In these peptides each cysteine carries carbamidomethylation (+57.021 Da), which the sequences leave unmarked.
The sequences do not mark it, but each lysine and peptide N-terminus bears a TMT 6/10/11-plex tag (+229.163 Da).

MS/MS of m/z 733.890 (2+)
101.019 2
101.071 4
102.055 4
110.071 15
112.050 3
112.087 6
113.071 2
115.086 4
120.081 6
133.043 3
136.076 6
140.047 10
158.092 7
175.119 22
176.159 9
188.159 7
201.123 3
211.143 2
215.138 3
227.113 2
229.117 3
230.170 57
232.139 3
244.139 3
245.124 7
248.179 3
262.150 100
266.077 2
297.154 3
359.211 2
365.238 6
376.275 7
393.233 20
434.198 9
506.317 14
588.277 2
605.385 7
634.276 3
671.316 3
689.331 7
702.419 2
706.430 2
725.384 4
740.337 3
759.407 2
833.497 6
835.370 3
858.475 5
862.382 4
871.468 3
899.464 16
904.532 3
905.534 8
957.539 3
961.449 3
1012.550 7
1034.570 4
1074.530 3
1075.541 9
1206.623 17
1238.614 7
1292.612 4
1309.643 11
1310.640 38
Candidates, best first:
1) YLVEVAEGDSR, probability 99%
Modifications: only the fixed ones
Chemical formula: C61[13C]4H104N15[15N]O22
Calculated mass: 1465.7616 Da
Backbone bonds with an ion: 8 of 10
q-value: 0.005
Organism: Nematostella vectensis
Labelled peaks:
y1: 175.12
y2: 262.15
y4: 434.20
y6: 634.28
y8: 862.38
y9: 961.45
y10: 1074.53
b1: 393.23
b2: 506.32
b3: 605.39
b5: 833.50
b6: 904.53
y1-NH3: 158.09
y2-H2O: 244.14
y2-NH3: 245.12
a1: 365.24
internal-VE-CO: 201.12
internal-VE: 229.12
immonium E: 102.06
immonium R-NH3: 112.09
immonium Y: 136.08
cleaved tag: 230.17

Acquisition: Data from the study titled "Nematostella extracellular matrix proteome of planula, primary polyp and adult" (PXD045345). Species of origin: Nematostella vectensis. Recorded for this sample: material: decellularized mesoglea (extracellular matrix). Protein cleavage by trypsin. Spectra from Q Exactive.